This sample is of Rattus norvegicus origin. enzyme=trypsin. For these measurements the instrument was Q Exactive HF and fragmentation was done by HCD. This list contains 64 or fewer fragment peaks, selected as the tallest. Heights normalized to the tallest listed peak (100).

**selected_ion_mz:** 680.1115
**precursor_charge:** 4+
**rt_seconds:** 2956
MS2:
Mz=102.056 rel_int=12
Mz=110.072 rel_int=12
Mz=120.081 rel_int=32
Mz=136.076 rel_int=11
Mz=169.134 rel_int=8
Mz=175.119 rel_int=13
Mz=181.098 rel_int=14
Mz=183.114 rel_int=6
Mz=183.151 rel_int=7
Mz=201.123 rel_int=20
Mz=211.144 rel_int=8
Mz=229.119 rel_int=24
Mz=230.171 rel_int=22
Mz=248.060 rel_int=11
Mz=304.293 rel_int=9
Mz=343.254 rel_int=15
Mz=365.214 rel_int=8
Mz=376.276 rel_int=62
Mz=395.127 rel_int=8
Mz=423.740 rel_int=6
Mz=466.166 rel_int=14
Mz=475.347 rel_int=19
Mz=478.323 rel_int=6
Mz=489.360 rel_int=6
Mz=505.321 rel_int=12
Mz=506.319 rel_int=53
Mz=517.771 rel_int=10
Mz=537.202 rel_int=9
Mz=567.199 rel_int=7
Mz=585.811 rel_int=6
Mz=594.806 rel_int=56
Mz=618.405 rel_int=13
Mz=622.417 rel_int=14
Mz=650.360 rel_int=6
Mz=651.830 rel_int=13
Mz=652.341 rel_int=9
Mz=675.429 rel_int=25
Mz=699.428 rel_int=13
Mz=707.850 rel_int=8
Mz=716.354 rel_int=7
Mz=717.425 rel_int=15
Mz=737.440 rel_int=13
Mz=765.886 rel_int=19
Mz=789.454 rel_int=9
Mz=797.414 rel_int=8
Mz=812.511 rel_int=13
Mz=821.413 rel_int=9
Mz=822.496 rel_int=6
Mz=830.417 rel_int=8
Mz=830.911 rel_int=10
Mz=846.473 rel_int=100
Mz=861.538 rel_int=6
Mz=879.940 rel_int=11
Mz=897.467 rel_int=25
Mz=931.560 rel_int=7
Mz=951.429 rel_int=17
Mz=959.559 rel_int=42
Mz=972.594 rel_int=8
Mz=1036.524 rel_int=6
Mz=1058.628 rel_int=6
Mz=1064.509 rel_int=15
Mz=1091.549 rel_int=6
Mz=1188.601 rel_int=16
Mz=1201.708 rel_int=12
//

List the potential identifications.
1) (tmt)-LYPWGIVEVENPGHC(cam)DFVK(tmt) [0.99]

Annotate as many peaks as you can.
102.06 imm. E | 110.07 imm. H | 120.08 imm. F | 136.08 imm. Y | 201.12 int VE-CO | 229.12 int VE | 230.17 cleaved tag | 343.25 b1 | 376.28 y1 | 475.35 y2 | 478.32 a2 | 506.32 b2 | 517.77 y6++ | 567.20 int PGHC(cam)D | 585.81 y8-H2O++ | 594.81 y8++ | 622.42 y3 | 651.83 y9++ | 716.35 y10++ | 737.44 y4 | 765.89 y11++ | 789.45 b4 | 830.42 y12++ | 830.91 y12++ 13C | 846.47 b5 | 879.94 y13++ | 897.47 y5 | 931.56 a6 | 959.56 b6 | 1058.63 b7 | 1091.55 y7 | 1188.60 y8

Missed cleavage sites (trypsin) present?
Missed sites: 0.

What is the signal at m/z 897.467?
The signal at m/z 897.467 corresponds to y5, namely the last 5 residues (CDFVK), charge 1+.